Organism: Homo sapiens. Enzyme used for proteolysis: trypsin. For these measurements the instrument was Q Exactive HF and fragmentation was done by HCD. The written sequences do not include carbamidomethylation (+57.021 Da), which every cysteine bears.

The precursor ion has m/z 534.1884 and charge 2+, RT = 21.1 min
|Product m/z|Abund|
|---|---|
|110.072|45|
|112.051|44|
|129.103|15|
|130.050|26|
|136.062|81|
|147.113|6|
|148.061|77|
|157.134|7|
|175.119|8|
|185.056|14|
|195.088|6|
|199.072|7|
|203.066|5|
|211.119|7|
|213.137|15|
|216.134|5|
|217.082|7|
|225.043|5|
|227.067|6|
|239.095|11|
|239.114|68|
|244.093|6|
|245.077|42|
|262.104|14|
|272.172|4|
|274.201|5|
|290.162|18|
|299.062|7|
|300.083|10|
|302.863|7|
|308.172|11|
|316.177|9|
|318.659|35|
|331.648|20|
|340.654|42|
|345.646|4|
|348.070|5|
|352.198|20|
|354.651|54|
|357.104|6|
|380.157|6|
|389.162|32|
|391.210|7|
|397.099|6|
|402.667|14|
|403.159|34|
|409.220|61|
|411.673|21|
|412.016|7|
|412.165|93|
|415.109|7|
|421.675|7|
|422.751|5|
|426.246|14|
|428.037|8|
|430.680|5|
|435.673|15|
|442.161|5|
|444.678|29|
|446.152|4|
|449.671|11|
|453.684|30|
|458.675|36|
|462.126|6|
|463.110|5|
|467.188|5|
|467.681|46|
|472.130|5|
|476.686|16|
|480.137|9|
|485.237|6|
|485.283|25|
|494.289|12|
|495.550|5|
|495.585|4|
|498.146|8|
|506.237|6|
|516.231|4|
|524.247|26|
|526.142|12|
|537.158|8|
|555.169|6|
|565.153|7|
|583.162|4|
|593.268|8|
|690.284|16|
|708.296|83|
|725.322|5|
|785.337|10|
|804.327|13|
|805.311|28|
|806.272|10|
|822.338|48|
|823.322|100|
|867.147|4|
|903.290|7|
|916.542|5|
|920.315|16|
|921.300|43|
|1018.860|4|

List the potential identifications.
HTLGDS(+79.97)DNE, probability 99%

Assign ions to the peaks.
148.061 → y1
262.104 → y2
239.114 → b2
352.198 → b3
409.220 → b4
524.247 → b5
806.272 → b7
920.315 → b8
130.050 → y1-H2O
244.093 → y2-H2O
245.077 → y2-NH3
446.152 → y4-H3PO4
391.210 → b4-H2O
506.237 → b5-H2O
593.268 → b6-H3PO4
708.296 → b7-H3PO4
354.651 → b7-H3PO4^2
822.338 → b8-H3PO4
903.290 → b8-NH3
411.673 → b8-H3PO4^2
211.119 → a2
110.072 → Imm-H

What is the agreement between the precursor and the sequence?
The m/z should be 534.1875 in theory, so the error is +1.7 ppm.

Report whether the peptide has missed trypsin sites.
Count: 0.

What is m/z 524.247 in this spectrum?
m/z 524.247 is identified as b5, representing the first 5 residues (HTLGD), charge 1+.

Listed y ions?
y1 and y2.